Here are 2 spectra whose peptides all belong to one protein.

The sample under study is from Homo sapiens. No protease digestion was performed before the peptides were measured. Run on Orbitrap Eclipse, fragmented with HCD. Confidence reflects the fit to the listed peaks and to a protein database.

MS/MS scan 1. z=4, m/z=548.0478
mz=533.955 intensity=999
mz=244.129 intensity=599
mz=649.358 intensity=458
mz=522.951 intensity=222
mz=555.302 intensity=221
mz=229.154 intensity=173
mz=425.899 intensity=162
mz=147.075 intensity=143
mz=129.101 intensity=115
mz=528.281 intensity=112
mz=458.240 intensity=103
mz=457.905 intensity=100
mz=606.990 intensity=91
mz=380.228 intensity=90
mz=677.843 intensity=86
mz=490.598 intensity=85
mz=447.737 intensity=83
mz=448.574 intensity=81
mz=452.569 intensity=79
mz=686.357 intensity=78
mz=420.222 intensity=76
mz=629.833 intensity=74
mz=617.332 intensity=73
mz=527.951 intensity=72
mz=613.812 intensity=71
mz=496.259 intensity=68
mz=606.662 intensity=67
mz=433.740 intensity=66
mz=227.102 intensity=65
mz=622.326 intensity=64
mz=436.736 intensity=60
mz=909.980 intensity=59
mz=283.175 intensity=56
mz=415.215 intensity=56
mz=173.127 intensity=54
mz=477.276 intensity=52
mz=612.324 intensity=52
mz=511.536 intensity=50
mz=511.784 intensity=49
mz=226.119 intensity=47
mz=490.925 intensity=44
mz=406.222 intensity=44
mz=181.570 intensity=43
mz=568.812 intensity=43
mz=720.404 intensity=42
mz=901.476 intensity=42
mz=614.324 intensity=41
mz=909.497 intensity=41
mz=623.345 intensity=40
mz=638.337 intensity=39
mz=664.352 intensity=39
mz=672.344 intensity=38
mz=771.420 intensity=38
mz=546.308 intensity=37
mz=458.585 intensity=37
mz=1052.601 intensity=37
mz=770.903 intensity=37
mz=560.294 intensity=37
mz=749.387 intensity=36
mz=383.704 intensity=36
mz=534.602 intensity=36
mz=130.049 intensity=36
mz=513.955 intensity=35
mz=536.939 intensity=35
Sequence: RRPQGGNQPQRPPPPPGKPQ - 99%
Labelled peaks: 244.129 -> y2; 649.358 -> b18³⁺; 522.951 -> b14³⁺; 555.302 -> b15³⁺; 425.899 -> b11³⁺; 147.075 -> y1; 458.240 -> b12³⁺; 380.228 -> internal PPGK; 490.598 -> b13³⁺; 447.737 -> b8²⁺; 629.833 -> b11-NH3²⁺; 496.259 -> b9²⁺; 606.662 -> b17³⁺; 227.102 -> y2-NH3; 283.175 -> internal PGK; 226.119 -> y2-H2O; 720.404 -> y7; 909.497 -> b17²⁺; 623.345 -> y6; 638.337 -> b11²⁺; 560.294 -> b10²⁺; 749.387 -> b7-NH3; 383.704 -> b7²⁺; 130.049 -> y1-NH3

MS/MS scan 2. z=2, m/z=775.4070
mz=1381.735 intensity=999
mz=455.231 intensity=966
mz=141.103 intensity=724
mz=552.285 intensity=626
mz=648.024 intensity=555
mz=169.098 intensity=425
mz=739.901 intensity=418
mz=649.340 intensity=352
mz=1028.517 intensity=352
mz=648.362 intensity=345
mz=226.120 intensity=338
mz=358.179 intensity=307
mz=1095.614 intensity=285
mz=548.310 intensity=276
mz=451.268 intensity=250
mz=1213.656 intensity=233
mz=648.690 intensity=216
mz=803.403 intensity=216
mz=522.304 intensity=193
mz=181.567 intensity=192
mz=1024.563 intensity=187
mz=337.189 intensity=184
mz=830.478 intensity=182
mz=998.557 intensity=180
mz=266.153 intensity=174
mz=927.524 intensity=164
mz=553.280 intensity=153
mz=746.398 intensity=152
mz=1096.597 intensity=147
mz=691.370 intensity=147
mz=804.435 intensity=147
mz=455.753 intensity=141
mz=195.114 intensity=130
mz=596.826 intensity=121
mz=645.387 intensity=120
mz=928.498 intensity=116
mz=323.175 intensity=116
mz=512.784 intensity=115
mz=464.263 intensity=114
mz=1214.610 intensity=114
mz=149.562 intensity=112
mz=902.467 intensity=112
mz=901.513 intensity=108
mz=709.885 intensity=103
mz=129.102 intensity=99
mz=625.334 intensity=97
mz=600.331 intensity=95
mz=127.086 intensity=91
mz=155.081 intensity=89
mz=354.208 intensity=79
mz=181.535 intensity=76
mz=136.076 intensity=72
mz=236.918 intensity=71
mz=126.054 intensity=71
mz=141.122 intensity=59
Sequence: APPAGKPQGPPPPPQGG - 99%
Labelled peaks: 1381.735 -> y15; 455.231 -> y5; 141.103 -> a2; 552.285 -> y6; 169.098 -> b2; 739.901 -> y16²⁺; 649.340 -> y7; 1028.517 -> y11; 226.120 -> internal PQ; 358.179 -> y4; 1095.614 -> b12; 548.310 -> b12²⁺; 451.268 -> internal PPAGK; 1213.656 -> y13; 803.403 -> y9; 522.304 -> b6; 337.189 -> b4; 998.557 -> b11; 266.153 -> b3; 746.398 -> y8; 691.370 -> y15²⁺; 804.435 -> b9; 195.114 -> internal PP; 596.826 -> b13²⁺; 323.175 -> internal PPQ; 901.513 -> b10

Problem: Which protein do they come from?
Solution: Basic salivary proline-rich protein 4 (PRB4, P10163).

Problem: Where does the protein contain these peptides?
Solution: RRPQGGNQPQRPPPPPGKPQ (39-58), APPAGKPQGPPPPPQGG (281-297).

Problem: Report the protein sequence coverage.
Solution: 12%, that is 37 of 310 residues.